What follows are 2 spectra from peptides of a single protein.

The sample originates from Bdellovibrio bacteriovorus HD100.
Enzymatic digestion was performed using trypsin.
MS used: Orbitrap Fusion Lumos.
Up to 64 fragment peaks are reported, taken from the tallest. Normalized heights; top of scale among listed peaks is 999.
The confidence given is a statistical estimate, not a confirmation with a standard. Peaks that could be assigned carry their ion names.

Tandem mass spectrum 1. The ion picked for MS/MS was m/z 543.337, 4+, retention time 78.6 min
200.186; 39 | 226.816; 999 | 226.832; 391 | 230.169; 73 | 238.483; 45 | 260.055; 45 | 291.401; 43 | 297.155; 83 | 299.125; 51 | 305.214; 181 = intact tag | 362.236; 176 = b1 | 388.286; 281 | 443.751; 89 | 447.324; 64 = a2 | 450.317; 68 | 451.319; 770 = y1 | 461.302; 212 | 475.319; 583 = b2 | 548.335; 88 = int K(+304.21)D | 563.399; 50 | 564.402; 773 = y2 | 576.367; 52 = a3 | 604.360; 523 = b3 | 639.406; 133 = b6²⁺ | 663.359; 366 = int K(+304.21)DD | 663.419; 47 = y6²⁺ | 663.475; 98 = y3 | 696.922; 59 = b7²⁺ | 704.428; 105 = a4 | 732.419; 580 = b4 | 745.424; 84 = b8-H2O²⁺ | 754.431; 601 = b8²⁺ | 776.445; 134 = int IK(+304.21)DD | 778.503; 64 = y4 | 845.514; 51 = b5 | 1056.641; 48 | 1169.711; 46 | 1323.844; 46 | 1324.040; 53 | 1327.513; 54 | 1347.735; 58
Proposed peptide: (+304.21)-GLEQIK(+304.21)DDVLK(+304.21)
Match confidence: near certain

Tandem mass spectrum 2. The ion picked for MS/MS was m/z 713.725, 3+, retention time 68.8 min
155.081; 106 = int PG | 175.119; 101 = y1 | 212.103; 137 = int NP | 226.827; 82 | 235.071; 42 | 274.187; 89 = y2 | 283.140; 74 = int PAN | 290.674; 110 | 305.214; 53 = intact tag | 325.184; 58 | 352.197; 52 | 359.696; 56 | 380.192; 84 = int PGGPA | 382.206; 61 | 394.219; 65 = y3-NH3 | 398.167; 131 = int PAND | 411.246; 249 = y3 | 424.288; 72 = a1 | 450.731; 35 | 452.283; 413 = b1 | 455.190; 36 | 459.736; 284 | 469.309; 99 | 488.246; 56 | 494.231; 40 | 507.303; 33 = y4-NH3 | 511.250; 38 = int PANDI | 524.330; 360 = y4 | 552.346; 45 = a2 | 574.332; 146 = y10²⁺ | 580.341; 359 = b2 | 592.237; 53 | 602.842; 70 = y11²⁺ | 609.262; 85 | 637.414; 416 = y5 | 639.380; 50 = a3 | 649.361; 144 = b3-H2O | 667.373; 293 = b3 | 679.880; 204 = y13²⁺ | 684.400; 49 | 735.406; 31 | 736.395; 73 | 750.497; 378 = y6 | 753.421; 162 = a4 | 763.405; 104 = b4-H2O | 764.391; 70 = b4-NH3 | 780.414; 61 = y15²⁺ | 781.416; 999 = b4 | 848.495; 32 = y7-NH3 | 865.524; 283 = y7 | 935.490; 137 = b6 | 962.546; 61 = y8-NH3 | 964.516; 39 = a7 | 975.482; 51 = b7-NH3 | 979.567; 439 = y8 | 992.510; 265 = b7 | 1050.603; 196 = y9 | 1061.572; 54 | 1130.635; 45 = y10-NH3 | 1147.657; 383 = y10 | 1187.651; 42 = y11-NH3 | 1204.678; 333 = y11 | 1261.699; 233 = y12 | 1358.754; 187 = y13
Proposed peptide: (+304.21)-FQSNPGGPANDIILHVR
Match confidence: near certain

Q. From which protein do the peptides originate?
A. Nicotinate-nucleotide adenylyltransferase (Bd2547, Q6MK64).

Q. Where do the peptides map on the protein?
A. FQSNPGGPANDIILHVR (129-145), GLEQIKDDVLK (266-276).

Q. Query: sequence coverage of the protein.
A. 28 out of 468 residues (6%).